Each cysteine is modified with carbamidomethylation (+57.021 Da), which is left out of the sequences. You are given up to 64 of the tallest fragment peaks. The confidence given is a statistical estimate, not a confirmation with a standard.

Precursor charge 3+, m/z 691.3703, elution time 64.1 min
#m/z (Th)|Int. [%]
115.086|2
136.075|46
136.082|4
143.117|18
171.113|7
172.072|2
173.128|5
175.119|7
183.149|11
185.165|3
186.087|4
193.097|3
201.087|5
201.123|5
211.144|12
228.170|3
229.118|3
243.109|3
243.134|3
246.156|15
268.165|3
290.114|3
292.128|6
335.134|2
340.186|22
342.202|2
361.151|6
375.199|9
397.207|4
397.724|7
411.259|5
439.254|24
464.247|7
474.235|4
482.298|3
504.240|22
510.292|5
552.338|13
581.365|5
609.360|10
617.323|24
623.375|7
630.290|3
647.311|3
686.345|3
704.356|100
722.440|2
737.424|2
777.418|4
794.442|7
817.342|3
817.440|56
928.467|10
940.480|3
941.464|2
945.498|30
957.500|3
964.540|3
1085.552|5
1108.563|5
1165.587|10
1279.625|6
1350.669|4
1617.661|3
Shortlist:
#1 GLPLEVIANGYQISLEEAR | near certain
PTMs: none
Theoretical neutral mass: 2071.0950 Da
Explained intensity: 87%
Cleavages seen: 16 of 18
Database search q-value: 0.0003
Residues whose order the peaks leave open: G1-L2, L4-E5
Peak identities: imm(Y) = 136.08 | a2 = 143.12 | b2 = 171.11 | int NG = 172.07 | int IS-CO = 173.13 | y1 = 175.12 | int LP-CO = 183.15 | int AN = 186.09 | int EA = 201.09 | int IS = 201.12 | int LP = 211.14 | int EV = 229.12 | int ANG = 243.11 | int LE = 243.13 | y2 = 246.16 | b3 = 268.17 | int YQ = 292.13 | int NGY = 335.13 | int PLE = 340.19 | int LEV = 342.20 | y3 = 375.20 | int PLEV = 439.25 | y8-H2O++ = 464.25 | a5 = 482.30 | y4 = 504.24 | b5 = 510.29 | int PLEVI = 552.34 | a6 = 581.37 | b6 = 609.36 | y5 = 617.32 | int PLEVIA = 623.38 | y6-H2O = 686.35 | y6 = 704.36 | b7 = 722.44 | y7 = 817.44 | y8-NH3 = 928.47 | y8 = 945.50 | b10 = 964.54 | y9 = 1108.56 | y10 = 1165.59 | y11 = 1279.63 | y12 = 1350.67

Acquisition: Experimental condition: organism: Brassica napus; material: rapeseed protein isolate; extract: alkaline extraction, acid precipitation, soluble at pH 7.2, ultrafiltration 3 kDa. Digest: trypsin. For these measurements the instrument was Orbitrap Exploris 480 and fragmentation was done by HCD.